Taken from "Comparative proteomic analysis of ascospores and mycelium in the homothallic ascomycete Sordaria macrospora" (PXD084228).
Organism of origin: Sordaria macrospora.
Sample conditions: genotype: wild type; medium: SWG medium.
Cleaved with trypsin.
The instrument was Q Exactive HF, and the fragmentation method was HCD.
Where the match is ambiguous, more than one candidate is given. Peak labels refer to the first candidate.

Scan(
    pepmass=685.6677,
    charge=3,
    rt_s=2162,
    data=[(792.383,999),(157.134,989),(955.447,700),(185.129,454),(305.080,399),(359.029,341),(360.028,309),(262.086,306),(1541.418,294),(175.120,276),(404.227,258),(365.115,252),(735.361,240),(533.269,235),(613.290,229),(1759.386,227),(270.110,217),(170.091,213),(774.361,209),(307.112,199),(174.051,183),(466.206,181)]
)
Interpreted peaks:
y1 +R	175.120
y3 +TQ	404.227
y4 +E	533.269
y6 +TT	735.361
y7 +G	792.383
y8 +Y	955.447
b2 +LA	185.129
b6	613.290
a2	157.134
internal NM[Oxidation]	262.086
Top hit: LAENANIINM[Oxidation]YGTTETQR 0.90
Mods: oxidation on M10
Elemental formula: C85H139N25O32S
Mass error: +3.6 ppm
Backbone bonds with an ion: 8 of 17
Organism: Sordaria macrospora
Neutral mass: 2053.981 Da